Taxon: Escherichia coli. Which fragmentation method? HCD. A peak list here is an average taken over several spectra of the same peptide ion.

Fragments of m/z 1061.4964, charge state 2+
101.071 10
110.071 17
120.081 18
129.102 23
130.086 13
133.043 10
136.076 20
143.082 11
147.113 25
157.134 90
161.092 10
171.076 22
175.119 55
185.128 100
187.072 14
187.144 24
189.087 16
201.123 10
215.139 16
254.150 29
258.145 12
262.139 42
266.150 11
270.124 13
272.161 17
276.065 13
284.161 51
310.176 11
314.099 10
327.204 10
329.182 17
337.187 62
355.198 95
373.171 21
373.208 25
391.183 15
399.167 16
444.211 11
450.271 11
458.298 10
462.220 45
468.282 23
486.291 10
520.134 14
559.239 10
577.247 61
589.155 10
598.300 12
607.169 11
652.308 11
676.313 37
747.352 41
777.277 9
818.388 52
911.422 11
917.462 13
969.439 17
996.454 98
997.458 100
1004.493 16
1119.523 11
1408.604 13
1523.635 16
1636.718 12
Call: AISTILDC[Carbamidomethyl]EDSVAAVDAEDK (0.99)
Molecular formula: C87H144N22O37S | From protein: Malate synthase G (glcB, P37330) | Residues: 264-283 | Residues the ladder does not order: A1-I2, C8-E9
Peak identities:
mz,ion
129.102,y1-H2O+
130.086,y1-NH3+
133.043,immonium C(cam)
143.082,internal-AA
147.113,y1+
157.134,a2+
161.092,internal-ST-CO
171.076,internal-ST-H2O
185.128,b2+
187.072,internal-DA
187.144,internal-TI-CO
189.087,internal-ST
201.123,internal-IS
215.139,internal-TI
254.150,b3-H2O+
258.145,internal-SVA
262.139,y2+
272.161,b3+
276.065,internal-DC[Carbamidomethyl]
329.182,internal-SVAA
355.198,b4-H2O+
373.171,y3-H2O+
373.208,b4+
391.183,y3+
444.211,y4-H2O+
458.298,a5+
462.220,y4+
468.282,b5-H2O+
486.291,b5+
520.134,internal-DC[Carbamidomethyl]ED
559.239,y5-H2O+
577.247,y5+
676.313,y6+
747.352,y7+
818.388,y8+
917.462,y9+
969.439,y18++
1004.493,y10+
1119.523,y11+
1408.604,y13+
1523.635,y14+
1636.718,y15+